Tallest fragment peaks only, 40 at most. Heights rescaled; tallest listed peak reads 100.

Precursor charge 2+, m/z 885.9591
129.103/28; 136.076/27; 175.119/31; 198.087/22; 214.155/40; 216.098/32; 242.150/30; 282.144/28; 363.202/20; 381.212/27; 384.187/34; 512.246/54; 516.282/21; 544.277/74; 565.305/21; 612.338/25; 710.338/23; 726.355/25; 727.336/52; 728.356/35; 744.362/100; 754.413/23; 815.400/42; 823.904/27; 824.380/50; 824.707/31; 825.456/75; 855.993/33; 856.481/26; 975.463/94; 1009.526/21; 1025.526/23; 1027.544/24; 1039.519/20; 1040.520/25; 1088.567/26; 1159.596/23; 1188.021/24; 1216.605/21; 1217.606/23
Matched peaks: y1 at 175.119, y9 at 975.463, y10 at 1088.567, y11 at 1159.596, y12 at 1216.605, b2 at 242.150, b6 at 612.338, a2 at 214.155, Y immonium at 136.076, y12 isotope at 1217.606
Candidates, best first:
  [Carbamidomethyl]-ALLEAGALPNAPNSYGR (0.35)
  something else (0.65)
Neutral mass: 1769.904 Da

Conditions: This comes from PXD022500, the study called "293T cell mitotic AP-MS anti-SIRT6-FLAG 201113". Organism(s): Homo sapiens. Sample conditions: strain: HEK293T; material: cells; treatment: paclitaxel (mitotic arrest); time: mitosis; medium: DMEM with 10% fetal bovine serum; extract: anti-FLAG immunoprecipitation, in-gel digest. The digest was prepared with trypsin. Mass spectrometer Q Exactive HF, fragmentation HCD.